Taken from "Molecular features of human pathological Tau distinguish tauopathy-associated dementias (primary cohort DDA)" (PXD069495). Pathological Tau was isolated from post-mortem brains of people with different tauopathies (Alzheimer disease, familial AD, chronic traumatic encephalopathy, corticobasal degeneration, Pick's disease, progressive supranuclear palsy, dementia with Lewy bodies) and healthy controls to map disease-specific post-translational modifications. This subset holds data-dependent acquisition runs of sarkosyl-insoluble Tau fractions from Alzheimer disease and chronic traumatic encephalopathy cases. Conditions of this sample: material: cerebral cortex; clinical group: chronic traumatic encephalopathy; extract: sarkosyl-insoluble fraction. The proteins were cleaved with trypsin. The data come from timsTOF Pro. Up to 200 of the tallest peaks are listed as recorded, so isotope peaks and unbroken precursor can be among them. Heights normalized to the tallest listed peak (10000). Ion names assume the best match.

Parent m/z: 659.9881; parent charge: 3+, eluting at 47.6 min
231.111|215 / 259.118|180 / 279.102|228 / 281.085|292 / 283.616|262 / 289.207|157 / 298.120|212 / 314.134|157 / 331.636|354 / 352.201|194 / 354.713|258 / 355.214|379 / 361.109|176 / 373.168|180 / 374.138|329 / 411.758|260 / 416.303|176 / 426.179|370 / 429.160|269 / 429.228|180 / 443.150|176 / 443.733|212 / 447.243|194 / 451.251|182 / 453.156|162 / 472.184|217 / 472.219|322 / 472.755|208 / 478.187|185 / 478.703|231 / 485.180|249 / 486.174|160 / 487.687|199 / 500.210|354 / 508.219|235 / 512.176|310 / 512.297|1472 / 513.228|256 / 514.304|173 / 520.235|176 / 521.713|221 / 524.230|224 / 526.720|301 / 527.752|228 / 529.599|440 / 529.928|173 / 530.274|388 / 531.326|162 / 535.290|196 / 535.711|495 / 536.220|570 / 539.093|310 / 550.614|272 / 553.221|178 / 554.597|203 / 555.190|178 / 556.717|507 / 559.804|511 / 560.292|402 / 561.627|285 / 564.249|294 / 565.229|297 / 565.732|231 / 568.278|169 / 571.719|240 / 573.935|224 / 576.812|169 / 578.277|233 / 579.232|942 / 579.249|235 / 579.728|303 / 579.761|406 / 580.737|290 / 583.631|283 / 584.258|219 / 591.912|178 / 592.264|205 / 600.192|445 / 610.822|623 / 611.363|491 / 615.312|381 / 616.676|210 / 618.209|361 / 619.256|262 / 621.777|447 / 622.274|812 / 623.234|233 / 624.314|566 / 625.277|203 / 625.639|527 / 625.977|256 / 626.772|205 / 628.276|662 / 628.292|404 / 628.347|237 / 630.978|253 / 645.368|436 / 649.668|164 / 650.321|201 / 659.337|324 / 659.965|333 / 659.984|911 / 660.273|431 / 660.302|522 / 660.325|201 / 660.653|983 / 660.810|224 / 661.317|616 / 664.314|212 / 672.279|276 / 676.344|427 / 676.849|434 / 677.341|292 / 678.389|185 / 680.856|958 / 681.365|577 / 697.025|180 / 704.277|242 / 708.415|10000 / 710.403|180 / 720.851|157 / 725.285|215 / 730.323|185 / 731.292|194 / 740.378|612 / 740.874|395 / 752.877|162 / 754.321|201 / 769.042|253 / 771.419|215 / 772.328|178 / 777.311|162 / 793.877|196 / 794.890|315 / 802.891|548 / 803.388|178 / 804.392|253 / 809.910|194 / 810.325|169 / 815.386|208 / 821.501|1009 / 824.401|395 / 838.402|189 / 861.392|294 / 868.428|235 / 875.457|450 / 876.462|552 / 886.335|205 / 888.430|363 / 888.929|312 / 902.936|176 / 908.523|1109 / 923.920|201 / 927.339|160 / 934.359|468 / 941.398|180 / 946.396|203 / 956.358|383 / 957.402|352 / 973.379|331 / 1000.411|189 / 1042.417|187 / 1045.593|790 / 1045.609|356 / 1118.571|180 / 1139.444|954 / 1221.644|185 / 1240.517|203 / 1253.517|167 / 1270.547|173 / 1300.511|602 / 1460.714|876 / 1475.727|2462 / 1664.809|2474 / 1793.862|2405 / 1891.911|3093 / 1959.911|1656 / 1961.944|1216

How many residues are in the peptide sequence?
Peptide length = 16 residues.

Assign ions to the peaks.
512.297 -> y4, 611.363 -> y5 +V, 708.415 -> y6 +P, 354.713 -> y6++, 821.501 -> y7 +I, 908.523 -> y8 +S, 1045.593 -> y9 +H, 1664.809 -> y13, 1793.862 -> y14 +E, 630.978 -> y15+++ +P, 314.134 -> b3 +SPE, 500.210 -> b4 +W, 628.276 -> b5 +Q, 535.711 -> b8++ +MC[Propionamide]H, 579.232 -> b9++ +S, 1270.547 -> b10 +I, 514.304 -> y9-H2O++, 1460.714 -> y12-H2O, 824.401 -> y13-NH3++, 888.430 -> y14-H2O++, 1139.444 -> b9-H2O, 1253.517 -> b10-NH3, 626.772 -> b10-H2O++, 472.219 -> a4, 659.984 -> parent+++, 672.279 -> internal PEWQM, 660.325 -> parent+++ 13C, 888.929 -> y14-H2O++ 13C

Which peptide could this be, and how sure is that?
SPEWQMC[Propionamide]HSIPVSHIR (secure, 99%)